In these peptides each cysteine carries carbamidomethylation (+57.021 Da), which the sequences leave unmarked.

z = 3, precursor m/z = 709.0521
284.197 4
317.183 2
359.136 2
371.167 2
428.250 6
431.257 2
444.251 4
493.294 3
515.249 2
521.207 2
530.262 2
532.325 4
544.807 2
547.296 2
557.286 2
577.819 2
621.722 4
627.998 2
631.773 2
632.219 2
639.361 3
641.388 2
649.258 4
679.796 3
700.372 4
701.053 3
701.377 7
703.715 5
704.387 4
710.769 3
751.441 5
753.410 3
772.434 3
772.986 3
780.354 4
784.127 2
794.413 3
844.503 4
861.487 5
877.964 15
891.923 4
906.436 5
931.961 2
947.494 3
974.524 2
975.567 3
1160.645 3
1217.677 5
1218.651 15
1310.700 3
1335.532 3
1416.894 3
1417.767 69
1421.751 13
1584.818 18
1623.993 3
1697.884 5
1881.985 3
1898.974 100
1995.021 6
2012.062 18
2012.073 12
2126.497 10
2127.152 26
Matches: {"ILGSGIYSSSVLHGM[Oxidation]VFK[hydroxyisobutyryl]K": 0.35, "ILGSGIYSSSVLHGM[Oxidation]VFKK[hydroxyisobutyryl]": 0.05}
Ion assignments (best match): b3 = 284.197, b5 = 428.250, b7 = 704.387, y6-17 = 794.413, y15(2+) = 877.964, b10-18 = 947.494, y9 = 1160.645, y12 = 1421.751, y13 = 1584.818, y14 = 1697.884, y17 = 1898.974, y18-17 = 1995.021, y18 = 2012.062

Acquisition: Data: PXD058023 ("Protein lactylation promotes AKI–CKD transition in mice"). The sample is from Mus musculus. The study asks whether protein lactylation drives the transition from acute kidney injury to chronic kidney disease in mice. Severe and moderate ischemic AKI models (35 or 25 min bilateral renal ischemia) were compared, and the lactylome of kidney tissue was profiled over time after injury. Experimental condition: material: kidney. Digestion enzyme: trypsin. Instrument = timsTOF Pro. Note that fragments of known charge are reported as if singly charged.